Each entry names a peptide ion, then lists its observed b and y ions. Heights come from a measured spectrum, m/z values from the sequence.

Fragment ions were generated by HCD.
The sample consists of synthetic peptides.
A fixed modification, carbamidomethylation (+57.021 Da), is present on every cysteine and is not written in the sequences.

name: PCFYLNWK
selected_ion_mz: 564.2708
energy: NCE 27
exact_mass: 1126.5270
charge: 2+
masses: [1030.481,981.429,870.451,795.349,723.382,681.307,568.222,560.319,515.744,447.235,405.159,333.192,258.091,147.113]
heights: [815,74,1000,111,333,74,111,185,148,185,185,222,704,148]
annotation: ["y7","b7","y6","b6","y5","b5","b4","y4","y7^2","y3","b3","y2","b2","y1"]

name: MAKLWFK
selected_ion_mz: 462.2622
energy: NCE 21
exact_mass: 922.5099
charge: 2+
masses: [792.477,721.440,593.345,396.742,361.223,203.085]
heights: [1000,1000,667,333,667,667]
annotation: ["y6","y5","y4","y6^2","y5^2","b2"]

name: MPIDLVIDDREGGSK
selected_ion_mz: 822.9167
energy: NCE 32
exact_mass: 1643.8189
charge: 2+
masses: [1513.786,1498.721,1416.733,1411.689,1354.667,1303.649,1297.646,1188.622,1075.538,1012.502,976.469,897.475,863.385,782.448,757.396,749.864,748.358,708.870,669.364,652.328,633.331,594.815,570.296,488.738,477.230,457.212,348.188,342.185,291.166,234.145,229.101,147.113]
heights: [80,30,260,30,20,590,30,390,720,20,1000,30,470,20,800,20,550,120,180,170,230,100,250,20,30,500,80,400,20,30,170,90]
annotation: ["y14","b14","y13","b13","b12","y12","b11","y11","y10","b9","y9","b8","y8","b7","y14^2","b14^2","y7","y13^2","b6","y12^2","y6","y11^2","b5","y9^2","y5","b4","y4","b3","y3","y2","b2","y1"]

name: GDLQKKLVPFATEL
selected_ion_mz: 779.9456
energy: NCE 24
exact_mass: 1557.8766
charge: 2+
masses: [1298.747,1197.699,1145.693,1126.662,1017.598,882.541,783.472,776.419,714.398,693.921,677.350,670.388,649.877,599.353,563.835,433.229,414.198,362.192,286.140,261.145]
heights: [37,111,37,74,37,889,185,111,926,259,1000,74,370,222,74,37,74,148,74,74]
annotation: ["b12","b11","y10","b10","y9","b8","b7","y7","b13^2","y12^2","y6","b6","b12^2","b11^2","b10^2","y4","b4","y3","b3","y2"]

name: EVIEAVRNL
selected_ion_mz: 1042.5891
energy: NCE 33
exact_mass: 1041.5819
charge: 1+
masses: [913.547,911.495,814.478,797.452,701.394,641.350,572.352,542.282,501.314,471.245,402.246,342.202,246.145,229.118]
heights: [450,440,220,730,90,220,1000,680,110,370,200,260,70,320]
annotation: ["y8","b8","y7","b7","y6","b6","y5","b5","y4","b4","y3","b3","y2","b2"]

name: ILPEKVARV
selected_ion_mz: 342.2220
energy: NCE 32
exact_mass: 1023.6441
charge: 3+
masses: [798.483,701.430,572.388,456.287,444.293,399.745,351.219,345.224,286.698,274.187,227.175,118.086]
heights: [80,980,1000,70,550,500,30,430,50,40,70,50]
annotation: ["y7","y6","y5","y8^2","y4","y7^2","y6^2","y3","y5^2","y2","b2","y1"]

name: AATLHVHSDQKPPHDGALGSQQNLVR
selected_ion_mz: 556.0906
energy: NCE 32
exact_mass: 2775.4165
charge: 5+
masses: [1188.612,1074.533,1060.517,1010.503,980.503,966.987,938.477,932.458,901.485,881.935,846.416,817.905,817.432,797.391,759.377,757.432,746.387,730.399,716.691,674.005,644.994,643.336,629.373,625.987,594.810,593.341,588.292,564.613,545.606,530.762,507.264,501.314,497.927,494.272,466.733,409.219,387.271,379.219,365.703,315.190,274.187,244.129,175.119,143.081]
heights: [30,20,40,50,10,100,70,110,20,160,60,30,40,20,20,50,60,70,50,130,250,20,710,150,90,110,540,90,20,50,40,1000,20,100,70,30,410,20,30,30,400,170,370,210]
annotation: ["b11","b21^2","b10","b20^2","y18^2","b19^2","b18^2","b9","y8","b17^2","b16^2","b15^2","b8","b23^3","b22^3","y6","y14^2","b7","b21^3","b20^3","b19^3","b12^2","y5","b18^3","b11^2","b6","b17^3","b16^3","b15^3","b10^2","b14^3","y4","y14^3","b5","b9^2","b8^2","y3","y6^2","b7^2","y5^2","y2","b3","y1","b2"]